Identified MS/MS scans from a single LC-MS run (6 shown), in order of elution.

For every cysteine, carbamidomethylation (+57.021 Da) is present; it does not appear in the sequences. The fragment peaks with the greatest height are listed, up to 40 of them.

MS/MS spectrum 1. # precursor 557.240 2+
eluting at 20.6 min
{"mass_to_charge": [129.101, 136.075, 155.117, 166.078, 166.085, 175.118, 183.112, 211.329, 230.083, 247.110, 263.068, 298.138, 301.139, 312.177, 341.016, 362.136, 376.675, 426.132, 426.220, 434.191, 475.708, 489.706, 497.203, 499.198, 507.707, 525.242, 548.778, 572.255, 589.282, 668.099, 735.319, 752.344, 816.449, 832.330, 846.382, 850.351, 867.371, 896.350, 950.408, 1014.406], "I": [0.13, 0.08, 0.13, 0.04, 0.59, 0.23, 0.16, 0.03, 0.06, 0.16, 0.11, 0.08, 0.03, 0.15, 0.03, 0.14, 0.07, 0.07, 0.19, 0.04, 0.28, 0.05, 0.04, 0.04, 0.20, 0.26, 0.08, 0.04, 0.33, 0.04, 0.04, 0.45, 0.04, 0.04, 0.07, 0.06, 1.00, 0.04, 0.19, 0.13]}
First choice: VM(ox)DYYNHR - 99%
Precursor neutral mass: 1112.465 Da
Order not shown by the fragments: none
Peak labels:
136.075  Y immonium
175.118  y(1)
183.112  b(2)-CH4SO
247.110  b(2)
263.068  internal M(ox)D
298.138  b(3)-CH4SO
312.177  y(2)
362.136  b(3)
376.675  y(5)²⁺
426.132  internal M(ox)DY
426.220  y(3)
434.191  y(6)²⁺
475.708  y(7)-CH4SO²⁺
499.198  y(7)-NH3²⁺
507.707  y(7)²⁺
525.242  precursor-CH4SO²⁺
572.255  y(4)-NH3
589.282  y(4)
735.319  y(5)-NH3
752.344  y(5)
850.351  y(6)-NH3
867.371  y(6)
950.408  y(7)-CH4SO
1014.406  y(7)

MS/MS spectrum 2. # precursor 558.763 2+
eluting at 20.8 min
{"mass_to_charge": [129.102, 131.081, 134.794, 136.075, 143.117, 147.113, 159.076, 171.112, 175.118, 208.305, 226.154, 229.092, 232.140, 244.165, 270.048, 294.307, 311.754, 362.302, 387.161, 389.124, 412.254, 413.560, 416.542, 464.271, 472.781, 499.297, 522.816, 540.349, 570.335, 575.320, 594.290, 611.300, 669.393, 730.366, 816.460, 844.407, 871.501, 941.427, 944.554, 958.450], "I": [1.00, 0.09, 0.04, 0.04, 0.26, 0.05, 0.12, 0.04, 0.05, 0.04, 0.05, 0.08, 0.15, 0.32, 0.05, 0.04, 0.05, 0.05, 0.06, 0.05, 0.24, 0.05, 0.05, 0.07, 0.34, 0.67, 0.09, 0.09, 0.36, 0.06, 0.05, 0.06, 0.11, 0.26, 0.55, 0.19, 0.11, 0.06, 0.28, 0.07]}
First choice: SANNCAPAVGR - 99%
Precursor neutral mass: 1115.511 Da
Order not shown by the fragments: S1-A2, P7-V9
Peak labels:
131.081  a(2)
159.076  b(2)
175.118  y(1)
232.140  y(2)
387.161  b(4)
389.124  internal NNC
499.297  y(5)
570.335  y(6)
730.366  y(7)
844.407  y(8)
941.427  y(9)-NH3
958.450  y(9)
Further peaks fit a co-eluting peptide: AVKFEKPAPK, charge 2, m/z 557.83; its peaks: y(1) 147.113, b(2) 171.112, y(2) 244.165, y(4) 412.254, y(5) 540.349, b(5) 575.320, y(6) 669.393, y(7) 816.460, b(8) 871.501, y(8) 944.554

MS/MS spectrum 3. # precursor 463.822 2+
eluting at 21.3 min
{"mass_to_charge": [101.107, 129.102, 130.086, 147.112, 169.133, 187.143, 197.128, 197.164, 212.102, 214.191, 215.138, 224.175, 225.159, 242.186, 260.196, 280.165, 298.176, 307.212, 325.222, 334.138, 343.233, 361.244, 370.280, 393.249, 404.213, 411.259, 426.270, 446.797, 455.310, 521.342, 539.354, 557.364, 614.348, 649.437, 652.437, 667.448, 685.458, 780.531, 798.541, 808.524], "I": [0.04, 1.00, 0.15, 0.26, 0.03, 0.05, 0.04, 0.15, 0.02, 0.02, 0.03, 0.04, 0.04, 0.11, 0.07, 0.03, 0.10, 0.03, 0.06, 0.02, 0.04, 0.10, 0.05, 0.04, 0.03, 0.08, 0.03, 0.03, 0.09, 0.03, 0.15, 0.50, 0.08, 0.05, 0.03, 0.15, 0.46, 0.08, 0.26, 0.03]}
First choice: KIKPVTLK - 99%
Precursor neutral mass: 925.629 Da
Order not shown by the fragments: P4-V5
Peak labels:
101.107  a(1)
129.102  y(1)-H2O
130.086  y(1)-NH3
147.112  y(1)
169.133  internal PV-CO
187.143  internal TL-CO
197.128  internal PV
214.191  a(2)
215.138  internal TL
224.175  b(2)-H2O
225.159  b(2)-NH3
242.186  b(2)
260.196  y(2)
280.165  internal PVT-H2O
298.176  internal PVT
325.222  b(6)-H2O²⁺
343.233  y(6)²⁺
361.244  y(3)
370.280  b(3)
411.259  internal PVTL
426.270  internal KPVT
455.310  precursor-NH3²⁺
539.354  y(5)-H2O
557.364  y(5)
649.437  b(6)-H2O
667.448  b(6)
685.458  y(6)
780.531  b(7)
798.541  y(7)

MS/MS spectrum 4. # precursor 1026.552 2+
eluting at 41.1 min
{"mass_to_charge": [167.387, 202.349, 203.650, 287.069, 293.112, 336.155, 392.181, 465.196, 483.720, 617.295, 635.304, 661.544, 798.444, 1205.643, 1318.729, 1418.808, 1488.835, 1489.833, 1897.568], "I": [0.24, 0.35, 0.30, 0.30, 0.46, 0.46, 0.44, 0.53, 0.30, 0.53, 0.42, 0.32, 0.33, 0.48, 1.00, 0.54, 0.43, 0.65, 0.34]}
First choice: TAYEVAVLEQEKAVVQFK - 90%
Precursor neutral mass: 2051.089 Da
Order not shown by the fragments: T1-Y3, E9-K18
Peak labels:
293.112  internal YE
336.155  b(3)
392.181  internal YEV
465.196  b(4)
617.295  b(6)-H2O
635.304  b(6)
1205.643  y(10)
1318.729  y(11)
1488.835  y(13)
1489.833  y(13) isotope

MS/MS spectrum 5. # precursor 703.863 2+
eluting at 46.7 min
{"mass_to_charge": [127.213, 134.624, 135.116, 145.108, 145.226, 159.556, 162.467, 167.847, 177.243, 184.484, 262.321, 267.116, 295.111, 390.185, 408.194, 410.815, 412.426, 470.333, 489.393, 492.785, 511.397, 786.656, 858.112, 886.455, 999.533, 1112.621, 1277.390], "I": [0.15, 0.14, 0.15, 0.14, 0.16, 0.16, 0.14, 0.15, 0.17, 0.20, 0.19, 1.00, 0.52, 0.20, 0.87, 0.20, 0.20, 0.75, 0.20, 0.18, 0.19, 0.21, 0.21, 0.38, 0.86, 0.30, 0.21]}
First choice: M(ox)FILDDADPILK - 90%
Precursor neutral mass: 1405.711 Da
Order not shown by the fragments: M1-F2, D5-D8, P9-K12
Peak labels:
267.116  a(2)
295.111  b(2)
390.185  b(3)-H2O
408.194  b(3)
470.333  y(4)
886.455  y(8)
999.533  y(9)
1112.621  y(10)

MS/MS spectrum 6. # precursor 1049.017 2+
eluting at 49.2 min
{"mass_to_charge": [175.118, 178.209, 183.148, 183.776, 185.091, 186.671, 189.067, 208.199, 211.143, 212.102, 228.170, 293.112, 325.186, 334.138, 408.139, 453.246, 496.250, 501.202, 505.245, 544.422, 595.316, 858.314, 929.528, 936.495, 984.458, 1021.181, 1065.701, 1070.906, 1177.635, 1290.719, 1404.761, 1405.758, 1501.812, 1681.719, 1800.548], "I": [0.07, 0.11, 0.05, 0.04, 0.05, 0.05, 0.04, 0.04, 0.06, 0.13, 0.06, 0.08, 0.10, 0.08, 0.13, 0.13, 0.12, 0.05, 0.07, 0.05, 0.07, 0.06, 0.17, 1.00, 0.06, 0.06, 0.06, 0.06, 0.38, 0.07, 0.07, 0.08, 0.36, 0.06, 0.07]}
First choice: STYEDPNIQIPMIVASYR - 90%
Precursor neutral mass: 2096.019 Da
Order not shown by the fragments: S1-D5, Q9-I10, P11-I13, A15-Y17
Peak labels:
175.118  y(1)
183.148  internal IP-CO
211.143  internal IP
212.102  internal PN
293.112  internal YE
325.186  internal PNI
334.138  b(3)-H2O
408.139  internal YED
453.246  internal PNIQ
496.250  y(4)
595.316  y(5)
936.495  y(8)
1177.635  y(10)
1290.719  y(11)
1404.761  y(12)
1405.758  y(12) isotope
1501.812  y(13)

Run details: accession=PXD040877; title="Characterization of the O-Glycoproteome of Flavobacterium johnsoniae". Material from Flavobacterium johnsoniae UW101 was analysed. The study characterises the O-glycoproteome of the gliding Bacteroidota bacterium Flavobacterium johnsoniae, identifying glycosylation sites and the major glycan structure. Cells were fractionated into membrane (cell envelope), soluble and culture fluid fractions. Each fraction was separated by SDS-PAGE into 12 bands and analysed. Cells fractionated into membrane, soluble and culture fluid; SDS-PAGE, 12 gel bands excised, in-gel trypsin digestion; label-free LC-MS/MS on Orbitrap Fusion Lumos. Experimental condition: strain: UW101; extract: SDS-PAGE gel bands, trypsin digest. Digestion protease: trypsin. The data come from Orbitrap Fusion Lumos.